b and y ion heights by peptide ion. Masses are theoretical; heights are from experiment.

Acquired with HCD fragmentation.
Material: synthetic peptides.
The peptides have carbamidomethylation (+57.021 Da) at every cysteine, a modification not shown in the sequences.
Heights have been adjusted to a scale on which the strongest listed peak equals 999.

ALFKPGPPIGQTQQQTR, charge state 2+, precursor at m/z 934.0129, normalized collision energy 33
m/z:175.119; rel:30; label:y1
m/z:185.128; rel:160; label:b2
m/z:276.167; rel:490; label:y2
m/z:332.197; rel:90; label:b3
m/z:404.225; rel:10; label:y3
m/z:532.284; rel:10; label:y4
m/z:557.345; rel:40; label:b5
m/z:578.807; rel:20; label:y10^2
m/z:614.366; rel:30; label:b6
m/z:627.333; rel:310; label:y11^2
m/z:655.844; rel:30; label:y12^2
m/z:660.342; rel:10; label:y5
m/z:704.371; rel:340; label:y13^2
m/z:761.390; rel:30; label:y6
m/z:768.418; rel:230; label:y14^2
m/z:841.952; rel:60; label:y15^2
m/z:889.449; rel:10; label:y7
m/z:946.470; rel:100; label:y8
m/z:1156.607; rel:110; label:y10
m/z:1253.660; rel:140; label:y11
m/z:1310.681; rel:130; label:y12
m/z:1407.734; rel:999; label:y13

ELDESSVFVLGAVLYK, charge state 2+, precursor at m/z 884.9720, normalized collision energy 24
m/z:147.113; rel:70; label:y1
m/z:243.134; rel:60; label:b2
m/z:310.176; rel:130; label:y2
m/z:358.161; rel:80; label:b3
m/z:423.260; rel:190; label:y3
m/z:487.203; rel:100; label:b4
m/z:522.329; rel:100; label:y4
m/z:574.235; rel:80; label:b5
m/z:593.366; rel:80; label:y5
m/z:650.387; rel:519; label:y6
m/z:661.268; rel:50; label:b6
m/z:760.336; rel:100; label:b7
m/z:763.471; rel:400; label:y7
m/z:862.540; rel:320; label:y8
m/z:907.404; rel:70; label:b8
m/z:1006.473; rel:80; label:b9
m/z:1009.608; rel:999; label:y9
m/z:1108.677; rel:270; label:y10
m/z:1119.557; rel:60; label:b10
m/z:1195.708; rel:270; label:y11
m/z:1282.741; rel:240; label:y12
m/z:1346.684; rel:20; label:b13
m/z:1411.783; rel:50; label:y13
m/z:1526.810; rel:90; label:y14

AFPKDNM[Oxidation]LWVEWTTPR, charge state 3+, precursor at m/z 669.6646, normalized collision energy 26
m/z:175.119; rel:35; label:y1
m/z:219.113; rel:263; label:b2
m/z:237.637; rel:35; label:y4^2
m/z:272.172; rel:175; label:y2
m/z:330.677; rel:53; label:y5^2
m/z:373.219; rel:245; label:y3
m/z:410.687; rel:140; label:b7^2
m/z:467.229; rel:35; label:b8^2
m/z:474.267; rel:403; label:y4
m/z:560.268; rel:315; label:b9^2
m/z:609.802; rel:140; label:b10^2
m/z:660.346; rel:824; label:y5
m/z:674.324; rel:53; label:b11^2
m/z:767.363; rel:53; label:b12^2
m/z:789.389; rel:999; label:y6
m/z:820.366; rel:228; label:b7
m/z:888.457; rel:894; label:y7
m/z:894.941; rel:631; label:y14^2
m/z:933.450; rel:508; label:b8
m/z:1074.537; rel:315; label:y8
m/z:1119.529; rel:123; label:b9
m/z:1347.640; rel:35; label:b11

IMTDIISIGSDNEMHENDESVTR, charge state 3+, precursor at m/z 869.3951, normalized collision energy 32
m/z:175.119; rel:300; label:y1
m/z:245.132; rel:589; label:b2
m/z:276.167; rel:140; label:y2
m/z:346.180; rel:120; label:b3
m/z:375.235; rel:60; label:y3
m/z:461.206; rel:709; label:b4
m/z:462.267; rel:280; label:y4
m/z:543.744; rel:190; label:y9^2
m/z:574.291; rel:260; label:b5
m/z:591.310; rel:490; label:y5
m/z:609.264; rel:110; label:y10^2
m/z:673.786; rel:40; label:y11^2
m/z:706.337; rel:150; label:y6
m/z:730.807; rel:290; label:y12^2
m/z:788.321; rel:120; label:y13^2
m/z:820.380; rel:450; label:y7
m/z:831.837; rel:190; label:y14^2
m/z:860.347; rel:999; label:y15^2
m/z:916.889; rel:400; label:y16^2
m/z:949.422; rel:629; label:y8
m/z:960.405; rel:929; label:y17^2
m/z:1008.438; rel:190; label:b18^2
m/z:1016.947; rel:519; label:y18^2
m/z:1073.490; rel:70; label:y19^2
m/z:1086.481; rel:729; label:y9
m/z:1131.003; rel:60; label:y20^2
m/z:1146.571; rel:30; label:b11
m/z:1181.527; rel:110; label:y21^2
m/z:1217.521; rel:360; label:y10
m/z:1346.564; rel:110; label:y11
m/z:1460.607; rel:100; label:y12
m/z:1575.634; rel:70; label:y13
m/z:1662.666; rel:70; label:y14
m/z:1719.688; rel:240; label:y15
m/z:1832.772; rel:50; label:y16
m/z:1919.804; rel:70; label:y17

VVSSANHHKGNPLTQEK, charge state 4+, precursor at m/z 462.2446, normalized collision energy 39
m/z:147.113; rel:649; label:y1
m/z:199.144; rel:350; label:b2
m/z:276.155; rel:450; label:y2
m/z:358.203; rel:200; label:y6^2
m/z:404.214; rel:140; label:y3
m/z:505.262; rel:999; label:y4
m/z:520.934; rel:80; label:y14^3
m/z:558.288; rel:270; label:b6
m/z:576.312; rel:180; label:y10^2
m/z:618.346; rel:300; label:y5
m/z:715.398; rel:699; label:y6
m/z:737.381; rel:100; label:y13^2
m/z:829.441; rel:80; label:y7
m/z:886.463; rel:280; label:y8
m/z:1014.558; rel:290; label:y9
m/z:1151.617; rel:200; label:y10

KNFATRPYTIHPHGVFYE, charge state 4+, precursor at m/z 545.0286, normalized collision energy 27
m/z:148.060; rel:420; label:y1
m/z:311.124; rel:160; label:y2
m/z:359.703; rel:10; label:b6^2
m/z:521.944; rel:40; label:b13^3
m/z:540.951; rel:180; label:b14^3
m/z:573.974; rel:569; label:b15^3
m/z:622.997; rel:999; label:b16^3
m/z:665.357; rel:100; label:b11^2
m/z:677.351; rel:120; label:b17^3
m/z:782.413; rel:30; label:b13^2
m/z:860.458; rel:50; label:b15^2
m/z:933.992; rel:90; label:b16^2

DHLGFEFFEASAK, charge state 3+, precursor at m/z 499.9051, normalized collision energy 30
m/z:147.113; rel:130; label:y1
m/z:212.103; rel:10; label:b4^2
m/z:218.150; rel:100; label:y2
m/z:253.093; rel:200; label:b2
m/z:305.182; rel:180; label:y3
m/z:326.669; rel:260; label:y6^2
m/z:350.158; rel:40; label:b6^2
m/z:366.177; rel:210; label:b3
m/z:376.219; rel:500; label:y4
m/z:400.203; rel:140; label:y7^2
m/z:423.199; rel:250; label:b4
m/z:423.693; rel:30; label:b7^2
m/z:497.227; rel:10; label:b8^2
m/z:505.262; rel:949; label:y5
m/z:570.267; rel:470; label:b5
m/z:652.330; rel:999; label:y6
m/z:699.310; rel:989; label:b6
m/z:799.398; rel:350; label:y7
m/z:846.378; rel:430; label:b7
m/z:993.446; rel:40; label:b8

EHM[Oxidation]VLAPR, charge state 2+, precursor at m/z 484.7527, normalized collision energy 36
m/z:175.119; rel:226; label:y1
m/z:267.109; rel:773; label:b2
m/z:272.172; rel:358; label:y2
m/z:343.209; rel:547; label:y3
m/z:414.144; rel:132; label:b3
m/z:420.231; rel:151; label:y7^2
m/z:456.293; rel:867; label:y4
m/z:513.213; rel:38; label:b4
m/z:555.361; rel:999; label:y5
m/z:702.397; rel:283; label:y6

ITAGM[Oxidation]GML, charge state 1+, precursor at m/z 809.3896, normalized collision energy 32
m/z:132.102; rel:165; label:y1
m/z:215.139; rel:702; label:b2
m/z:263.142; rel:220; label:y2
m/z:320.164; rel:659; label:y3
m/z:343.198; rel:999; label:b4
m/z:467.199; rel:340; label:y4
m/z:490.233; rel:472; label:b5
m/z:524.221; rel:702; label:y5
m/z:595.258; rel:373; label:y6
m/z:678.295; rel:494; label:b7
m/z:696.305; rel:483; label:y7

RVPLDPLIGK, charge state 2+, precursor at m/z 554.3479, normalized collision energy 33
m/z:147.113; rel:90; label:y1
m/z:204.134; rel:370; label:y2
m/z:256.177; rel:30; label:b2
m/z:291.174; rel:10; label:b5^2
m/z:317.218; rel:200; label:y3
m/z:339.700; rel:140; label:b6^2
m/z:430.302; rel:20; label:y4
m/z:466.314; rel:30; label:b4
m/z:527.355; rel:310; label:y5
m/z:581.341; rel:999; label:b5
m/z:678.393; rel:110; label:b6
m/z:791.477; rel:470; label:b7
m/z:852.519; rel:20; label:y8
m/z:904.561; rel:170; label:b8
m/z:961.583; rel:70; label:b9

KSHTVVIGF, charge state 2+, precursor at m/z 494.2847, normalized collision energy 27
m/z:166.086; rel:619; label:y1
m/z:216.134; rel:20; label:b2
m/z:223.108; rel:999; label:y2
m/z:277.158; rel:40; label:b5^2
m/z:326.692; rel:230; label:b6^2
m/z:336.192; rel:230; label:y3
m/z:353.193; rel:50; label:b3
m/z:383.235; rel:300; label:b7^2
m/z:411.745; rel:210; label:b8^2
m/z:435.260; rel:50; label:y4
m/z:454.241; rel:30; label:b4
m/z:534.329; rel:10; label:y5
m/z:553.309; rel:220; label:b5
m/z:635.376; rel:90; label:y6
m/z:652.378; rel:859; label:b6
m/z:765.462; rel:759; label:b7
m/z:822.483; rel:340; label:b8

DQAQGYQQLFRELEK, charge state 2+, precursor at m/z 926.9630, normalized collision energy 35
m/z:147.113; rel:200; label:y1
m/z:244.093; rel:999; label:b2
m/z:276.155; rel:150; label:y2
m/z:315.130; rel:360; label:b3
m/z:389.239; rel:90; label:y3
m/z:443.188; rel:80; label:b4
m/z:500.210; rel:50; label:b5
m/z:518.282; rel:60; label:y4
m/z:595.830; rel:10; label:y9^2
m/z:663.273; rel:50; label:b6
m/z:674.383; rel:200; label:y5
m/z:677.362; rel:20; label:y10^2
m/z:705.872; rel:60; label:y11^2
m/z:732.847; rel:30; label:b12^2
m/z:769.902; rel:120; label:y12^2
m/z:791.332; rel:20; label:b7
m/z:805.420; rel:270; label:y13^2
m/z:821.452; rel:280; label:y6
m/z:869.450; rel:100; label:y14^2
m/z:919.390; rel:20; label:b8
m/z:934.536; rel:230; label:y7
m/z:1032.474; rel:20; label:b9
m/z:1062.594; rel:280; label:y8
m/z:1190.653; rel:230; label:y9
m/z:1335.644; rel:20; label:b11
m/z:1353.716; rel:100; label:y10
m/z:1410.738; rel:300; label:y11
m/z:1538.796; rel:30; label:y12

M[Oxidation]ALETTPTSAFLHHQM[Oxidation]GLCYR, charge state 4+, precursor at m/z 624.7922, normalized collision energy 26
m/z:219.080; rel:208; label:b2
m/z:332.164; rel:195; label:b3
m/z:461.206; rel:65; label:b4
m/z:516.911; rel:39; label:y12^3
m/z:540.739; rel:91; label:y8^2
m/z:545.922; rel:91; label:y13^3
m/z:562.254; rel:26; label:b5
m/z:609.269; rel:285; label:y9^2
m/z:611.956; rel:999; label:y15^3
m/z:645.638; rel:156; label:y16^3
m/z:663.302; rel:52; label:b6
m/z:665.811; rel:130; label:y10^2
m/z:679.321; rel:91; label:y17^3
m/z:722.335; rel:117; label:y18^3
m/z:739.345; rel:311; label:y11^2
m/z:760.030; rel:156; label:y19^3
m/z:760.355; rel:130; label:b7
m/z:774.864; rel:234; label:y12^2
m/z:783.709; rel:26; label:y20^3
m/z:818.380; rel:532; label:y13^2
m/z:868.903; rel:285; label:y14^2
m/z:917.430; rel:753; label:y15^2
m/z:967.954; rel:91; label:y16^2
m/z:1018.477; rel:143; label:y17^2
m/z:1019.471; rel:26; label:b10